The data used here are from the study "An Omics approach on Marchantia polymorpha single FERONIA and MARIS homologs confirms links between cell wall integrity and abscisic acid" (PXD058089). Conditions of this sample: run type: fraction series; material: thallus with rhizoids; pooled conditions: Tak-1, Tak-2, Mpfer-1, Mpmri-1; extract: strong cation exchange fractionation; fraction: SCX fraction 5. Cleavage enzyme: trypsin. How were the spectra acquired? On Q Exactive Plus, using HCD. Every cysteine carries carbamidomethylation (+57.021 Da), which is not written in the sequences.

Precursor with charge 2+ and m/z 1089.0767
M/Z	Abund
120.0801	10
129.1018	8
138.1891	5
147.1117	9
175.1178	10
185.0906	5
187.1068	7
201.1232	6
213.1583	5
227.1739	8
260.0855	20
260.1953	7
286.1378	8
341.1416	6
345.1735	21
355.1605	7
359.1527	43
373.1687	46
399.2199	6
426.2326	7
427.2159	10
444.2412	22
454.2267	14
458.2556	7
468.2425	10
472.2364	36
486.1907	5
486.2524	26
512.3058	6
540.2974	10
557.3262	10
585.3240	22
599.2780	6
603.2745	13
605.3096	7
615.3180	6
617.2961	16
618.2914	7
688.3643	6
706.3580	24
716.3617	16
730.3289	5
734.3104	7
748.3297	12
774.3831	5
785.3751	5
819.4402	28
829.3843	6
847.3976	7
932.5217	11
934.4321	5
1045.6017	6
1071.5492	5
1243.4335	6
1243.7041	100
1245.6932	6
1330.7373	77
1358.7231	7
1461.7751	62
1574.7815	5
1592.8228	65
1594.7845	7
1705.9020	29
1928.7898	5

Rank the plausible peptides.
{"VSGDIIMMSPTLIITTDELK": "near certain"}

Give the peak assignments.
[(129.1018, "y1-H2O"), (147.1117, "y1"), (185.0906, "int. SP"), (187.1068, "b2"), (227.1739, "int. II"), (260.0855, "int. SGD"), (260.1953, "y2"), (286.1378, "int. GDI"), (341.1416, "b4-H2O"), (359.1527, "b4"), (373.1687, "int. SGDI"), (399.2199, "int. GDII"), (444.2412, "a5"), (454.2267, "b5-H2O"), (472.2364, "b5"), (486.2524, "y4-H2O"), (557.3262, "a6"), (585.3240, "b6"), (605.3096, "y5"), (688.3643, "a7"), (706.3580, "y6"), (716.3617, "b7"), (819.4402, "y7"), (829.3843, "b8-H2O"), (847.3976, "b8"), (932.5217, "y8"), (934.4321, "b9"), (1045.6017, "y9"), (1243.7041, "y11"), (1330.7373, "y12"), (1461.7751, "y13"), (1592.8228, "y14"), (1705.9020, "y15")]

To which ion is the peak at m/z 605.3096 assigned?
The ion y5 gives the peak at m/z 605.3096; it corresponds to the last 5 residues (TDELK), charge 1+.

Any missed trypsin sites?
Missed cleavages: none.

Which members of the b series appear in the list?
b2, b4, b5, b6, b7, b8 and b9.

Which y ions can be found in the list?
y1, y2, y5, y6, y7, y8, y9, y11, y12, y13, y14 and y15.